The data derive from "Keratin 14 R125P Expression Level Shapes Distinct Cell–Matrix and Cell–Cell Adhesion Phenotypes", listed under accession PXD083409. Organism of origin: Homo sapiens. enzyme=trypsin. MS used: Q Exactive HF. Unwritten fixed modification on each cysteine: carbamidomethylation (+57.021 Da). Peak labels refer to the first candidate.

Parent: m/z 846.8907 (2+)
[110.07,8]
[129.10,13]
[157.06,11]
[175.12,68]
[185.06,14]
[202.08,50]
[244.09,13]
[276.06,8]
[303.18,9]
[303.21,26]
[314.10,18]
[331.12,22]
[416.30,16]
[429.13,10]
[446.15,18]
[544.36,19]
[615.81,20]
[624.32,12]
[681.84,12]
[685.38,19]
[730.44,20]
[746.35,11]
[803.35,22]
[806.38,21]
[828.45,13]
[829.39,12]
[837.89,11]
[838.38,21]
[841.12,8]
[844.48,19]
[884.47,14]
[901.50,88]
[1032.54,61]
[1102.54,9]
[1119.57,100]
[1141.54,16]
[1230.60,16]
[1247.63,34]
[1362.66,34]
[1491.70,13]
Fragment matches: 1119.57: y9, 901.50: y7, 175.12: y1, 1032.54: y8, 202.08: b2, 1362.66: y11, 1247.63: y10, 303.21: y2, 331.12: b3, 838.38: precursor-NH3++, 615.81: y10-NH3++, 730.44: y5, 544.36: y4, 844.48: y6, 446.15: b4, 314.10: b3-NH3, 416.30: y3, 1230.60: y10-NH3, 185.06: b2-NH3, 884.47: y7-NH3, 244.09: internal NE, 1491.70: y12, 624.32: y10++, 681.84: y11++, 746.35: y12++, 837.89: precursor-H2O++, 429.13: b4-NH3, 1102.54: y9-NH3
Best match: SNEDQSMGNWQIKR 0.99
Modified residues: none
Molecular formula: C69H109N23O25S
Precursor error: -1.0 ppm
Share of listed intensity explained: 83%
Protein: Prelamin-A/C (LMNA, P02545)
Protein positions: 458-471